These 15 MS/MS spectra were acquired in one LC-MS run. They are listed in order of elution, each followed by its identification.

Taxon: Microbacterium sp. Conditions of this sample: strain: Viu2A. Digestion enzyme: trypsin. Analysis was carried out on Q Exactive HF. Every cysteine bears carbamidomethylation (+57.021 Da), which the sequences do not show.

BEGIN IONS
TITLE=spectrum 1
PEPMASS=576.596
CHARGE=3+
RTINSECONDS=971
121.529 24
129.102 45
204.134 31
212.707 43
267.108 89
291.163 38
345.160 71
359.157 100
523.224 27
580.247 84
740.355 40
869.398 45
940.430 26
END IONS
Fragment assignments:
- y2 +GK, 204.134
- y3 +S, 291.163
- y8, 740.355
- y9 +E, 869.398
- y10 +A, 940.430
- b2 +HE, 267.108
- b5 +QGA, 523.224
- b6 +G, 580.247
- b7^2 +H, 359.157
- y1-H2O, 129.102
Suggested sequence: HEQGAGHAAEGYASASGK
Confidence: secure, 99%
Modifications: none
Backbone bonds with an ion: 9 of 17

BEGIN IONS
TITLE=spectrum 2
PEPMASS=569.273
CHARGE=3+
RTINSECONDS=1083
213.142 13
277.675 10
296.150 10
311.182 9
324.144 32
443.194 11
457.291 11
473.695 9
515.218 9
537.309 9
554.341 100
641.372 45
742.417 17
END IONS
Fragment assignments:
- y4, 457.291
- y5 +P, 554.341
- y5^2, 277.675
- y6 +S, 641.372
- y7 +T, 742.417
- b2 +HW, 324.144
- y5-NH3, 537.309
- b3-H2O, 443.194
- b8-H2O^2, 473.695
- a2, 296.150
- int PGR, 311.182
Suggested sequence: HWHEDTGTTSPGRPK
Confidence: probable, 90%
Modifications: none
Backbone bonds with an ion: 5 of 14
Source protein: Aspartyl/glutamyl-tRNA(Asn/Gln) amidotransferase subunit B (gatB, A0AAJ5VEL0)

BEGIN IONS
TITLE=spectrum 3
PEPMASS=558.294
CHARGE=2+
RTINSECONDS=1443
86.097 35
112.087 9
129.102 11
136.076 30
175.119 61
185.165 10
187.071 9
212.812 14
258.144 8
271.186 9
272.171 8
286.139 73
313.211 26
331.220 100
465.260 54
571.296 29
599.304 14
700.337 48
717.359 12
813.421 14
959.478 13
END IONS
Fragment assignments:
- y1 +R, 175.119
- y2 +R, 331.220
- y6, 717.359
- y8^2 +VI, 465.260
- b2 +AD, 187.071
- b3 +V, 286.139
- b6 +IEA, 599.304
- y2-H2O, 313.211
- y5-NH3, 571.296
- y6-NH3, 700.337
- y7-NH3, 813.421
- a3, 258.144
- imm. L/I, 86.097
- imm. R-NH3, 112.087
Suggested sequence: ADVIEAADRR
Confidence: secure, 99%
Modifications: none
Backbone bonds with an ion: 6 of 9
Source protein: Ornithine carbamoyltransferase (argF, A0ACD4B9J5)

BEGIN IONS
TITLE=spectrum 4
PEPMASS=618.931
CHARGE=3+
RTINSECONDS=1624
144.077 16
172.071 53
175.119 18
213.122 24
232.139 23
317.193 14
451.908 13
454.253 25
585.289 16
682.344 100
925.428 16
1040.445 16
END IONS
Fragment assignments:
- y1 +R, 175.119
- y3 +AA, 317.193
- y4 +H, 454.253
- y5 +M, 585.289
- y6 +P, 682.344
- y9 +GAD, 925.428
- y10 +D, 1040.445
- b2 +NG, 172.071
- a2, 144.077
Suggested sequence: NGSGNGADAADGADPMHAAR
Confidence: probable, 90%
Modifications: none
Backbone bonds with an ion: 8 of 19

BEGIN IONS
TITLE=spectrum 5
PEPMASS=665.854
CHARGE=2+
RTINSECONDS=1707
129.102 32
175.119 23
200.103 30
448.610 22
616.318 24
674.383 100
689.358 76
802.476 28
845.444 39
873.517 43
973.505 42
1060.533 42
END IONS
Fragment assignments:
- y1 +R, 175.119
- y6, 674.383
- y7 +K, 802.476
- y8 +A, 873.517
- y12^2, 616.318
- a2, 129.102
Suggested sequence: VGGEDAKSALVER
Confidence: probable, 90%
Modifications: none
Backbone bonds with an ion: 5 of 12
Likely co-fragmented peptide: AGAASGAGVAEATAAR, 2+, precursor 665.84. Ions: b3 200.103, y7 689.358, y9 845.444, y11 973.505, y12 1060.533

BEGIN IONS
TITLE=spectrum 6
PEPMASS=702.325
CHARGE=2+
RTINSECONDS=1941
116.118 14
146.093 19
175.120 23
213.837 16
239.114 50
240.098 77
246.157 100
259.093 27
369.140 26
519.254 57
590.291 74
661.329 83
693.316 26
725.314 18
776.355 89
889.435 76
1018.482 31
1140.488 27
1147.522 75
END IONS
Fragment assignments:
- y1 +R, 175.120
- y2 +A, 246.157
- y5 +ASD, 519.254
- y6 +A, 590.291
- y7 +A, 661.329
- y8 +D, 776.355
- y9 +L, 889.435
- y10 +E, 1018.482
- y11 +E, 1147.522
- b2-H2O, 239.114
- b2-NH3, 240.098
- b3-NH3, 369.140
- b6-H2O, 725.314
- b11-H2O, 1140.488
- prec-H2O^2, 693.316
- int EE, 259.093
Suggested sequence: QQEELDAAASDAR
Confidence: secure, 99%
Modifications: none
Backbone bonds with an ion: 9 of 12
Source protein: Peptide chain release factor 1 (prfA, A0ACD4B258)

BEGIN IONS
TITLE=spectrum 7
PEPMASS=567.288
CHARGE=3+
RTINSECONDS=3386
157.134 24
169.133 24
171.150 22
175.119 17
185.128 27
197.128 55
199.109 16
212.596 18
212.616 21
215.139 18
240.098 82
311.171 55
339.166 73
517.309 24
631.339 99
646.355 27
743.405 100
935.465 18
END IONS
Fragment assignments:
- y1 +R, 175.119
- y5, 517.309
- y6 +E, 646.355
- y7 +P, 743.405
- b2 +AI, 185.128
- a2, 157.134
Suggested sequence: AIIEESQDAPEGTLAR
Confidence: probable, 90%
Modifications: none
Backbone bonds with an ion: 5 of 15

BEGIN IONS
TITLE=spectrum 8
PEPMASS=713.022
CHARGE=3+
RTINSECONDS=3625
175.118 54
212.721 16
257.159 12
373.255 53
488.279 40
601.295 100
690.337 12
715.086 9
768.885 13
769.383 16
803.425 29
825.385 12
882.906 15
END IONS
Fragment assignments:
- y1 +R, 175.118
- y3 +VV, 373.255
- y4 +D, 488.279
- y6 +SD, 690.337
- y7 +L, 803.425
- y13^2, 768.885
- b5, 601.295
- b14^2, 825.385
- b15^2 +D, 882.906
- y2-NH3, 257.159
- y13^2 M+1, 769.383
Suggested sequence: ITRDDERTEFALSDDVVR
Confidence: probable, 90%
Modifications: none
Backbone bonds with an ion: 6 of 17

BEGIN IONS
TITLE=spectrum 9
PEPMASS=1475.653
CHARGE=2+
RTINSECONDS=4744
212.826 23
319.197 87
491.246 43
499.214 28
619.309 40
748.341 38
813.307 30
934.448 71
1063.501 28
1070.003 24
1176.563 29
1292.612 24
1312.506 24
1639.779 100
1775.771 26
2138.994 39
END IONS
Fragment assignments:
- y3 +TAK, 319.197
- y5 +GD, 491.246
- y6 +Q, 619.309
- y7 +E, 748.341
- y9 +SV, 934.448
- y10 +E, 1063.501
- y11 +I, 1176.563
- y15, 1639.779
- b7, 813.307
- int PNATD, 499.214
Suggested sequence: SYDEGFNPNATDGYKDIESVEQGDTAK
Confidence: probable, 90%
Modifications: none
Backbone bonds with an ion: 9 of 26

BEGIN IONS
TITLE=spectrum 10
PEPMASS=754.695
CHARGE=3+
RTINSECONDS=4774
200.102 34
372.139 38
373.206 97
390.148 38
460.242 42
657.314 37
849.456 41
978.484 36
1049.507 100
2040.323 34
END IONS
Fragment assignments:
- y3 +PEK, 373.206
- y4 +S, 460.242
- y8, 978.484
- y9 +A, 1049.507
- b3 +DHH, 390.148
- b6 +PAV, 657.314
- b3-H2O, 372.139
- int AQ, 200.102
Suggested sequence: DHHPAVDLEAQAELFESPEK
Confidence: probable, 90%
Modifications: none
Backbone bonds with an ion: 6 of 19

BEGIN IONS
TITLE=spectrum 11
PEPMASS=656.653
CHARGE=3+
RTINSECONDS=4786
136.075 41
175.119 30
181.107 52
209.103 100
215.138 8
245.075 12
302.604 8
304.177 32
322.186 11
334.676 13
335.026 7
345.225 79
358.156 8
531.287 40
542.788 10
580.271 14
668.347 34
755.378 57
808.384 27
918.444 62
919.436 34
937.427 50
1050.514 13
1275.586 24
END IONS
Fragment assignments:
- y1 +R, 175.119
- y3 +GI, 345.225
- y5 +AD, 531.287
- y6 +H, 668.347
- y6^2, 334.676
- y7 +S, 755.378
- y8 +Y, 918.444
- y11 +DEI, 1275.586
- b2 +HA, 209.103
- b3 +I, 322.186
- b5 +EE, 580.271
- b7 +LD, 808.384
- b8 +E, 937.427
- b9 +I, 1050.514
- b3-H2O, 304.177
- a2, 181.107
- int DE, 245.075
- imm. Y, 136.075
Suggested sequence: HAIEELDEIYSHADGIR
Confidence: secure, 99%
Modifications: none
Backbone bonds with an ion: 12 of 16
Source protein: Type I restriction enzyme HsdR N-terminal domain-containing protein (PWF71_01115, A0AAJ5VBS8)

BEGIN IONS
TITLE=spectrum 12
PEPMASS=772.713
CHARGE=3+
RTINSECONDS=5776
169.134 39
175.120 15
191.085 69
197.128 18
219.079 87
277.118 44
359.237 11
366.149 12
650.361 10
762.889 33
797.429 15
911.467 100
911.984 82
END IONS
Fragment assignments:
- y1 +R, 175.120
- y13^2, 762.889
- y16^2 +PVT, 911.467
- b2 +SM, 219.079
- b3 +F, 366.149
- a2, 191.085
- int PV-CO, 169.134
- int PV, 197.128
- int FE, 277.118
Suggested sequence: SMFEPVTPGGFRVPNTNFYR
Confidence: probable, 90%
Modifications: none
Backbone bonds with an ion: 5 of 19

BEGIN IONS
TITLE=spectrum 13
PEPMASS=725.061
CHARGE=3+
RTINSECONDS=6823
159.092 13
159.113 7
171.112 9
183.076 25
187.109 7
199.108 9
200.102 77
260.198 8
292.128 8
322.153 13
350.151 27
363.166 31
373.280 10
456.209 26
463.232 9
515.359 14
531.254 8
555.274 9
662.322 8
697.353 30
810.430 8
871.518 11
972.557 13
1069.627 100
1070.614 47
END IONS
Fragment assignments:
- y2 +LK, 260.198
- y3 +I, 373.280
- y5 +AA, 515.359
- y8 +EQV, 871.518
- y9 +T, 972.557
- y10 +P, 1069.627
- b2 +AQ, 200.102
- b3 +Y, 363.166
- b5 +WL, 662.322
- b2-NH3, 183.076
- int SV-CO, 159.113
- int VA, 171.112
- int SV, 187.109
- int PT, 199.108
- int QY, 292.128
- int YW-CO, 322.153
- int YW, 350.151
- int QPTE, 456.209
- int YWL, 463.232
- int PTEQV, 555.274
- imm. W, 159.092
Suggested sequence: AQYWLSVGAQPTEQVAAILK
Confidence: probable, 90%
Modifications: none
Backbone bonds with an ion: 9 of 19

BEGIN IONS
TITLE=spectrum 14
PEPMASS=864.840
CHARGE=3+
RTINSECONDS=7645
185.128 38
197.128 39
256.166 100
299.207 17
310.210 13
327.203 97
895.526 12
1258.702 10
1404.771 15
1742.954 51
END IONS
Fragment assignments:
- y8, 895.526
- y12, 1404.771
- y16, 1742.954
- b2 +AI, 185.128
- b3 +A, 256.166
- b4 +A, 327.203
- a4, 299.207
- int PV, 197.128
- int LPV, 310.210
Suggested sequence: AIAALPVLTPGLASHWVNLVTPVPR
Confidence: probable, 90%
Modifications: none
Backbone bonds with an ion: 6 of 24

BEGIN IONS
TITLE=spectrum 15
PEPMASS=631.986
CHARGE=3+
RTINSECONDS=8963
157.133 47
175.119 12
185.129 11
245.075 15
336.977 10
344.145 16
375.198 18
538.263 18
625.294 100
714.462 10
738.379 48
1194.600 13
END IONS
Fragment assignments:
- y1 +R, 175.119
- y3 +AE, 375.198
- y4 +Y, 538.263
- y5 +S, 625.294
- y6 +L, 738.379
- y10, 1194.600
- b2 +AI, 185.129
- a2, 157.133
- int DE, 245.075
- int DEV, 344.145
Suggested sequence: AITADEVVEDLLSYAER
Confidence: probable, 90%
Modifications: none
Backbone bonds with an ion: 7 of 16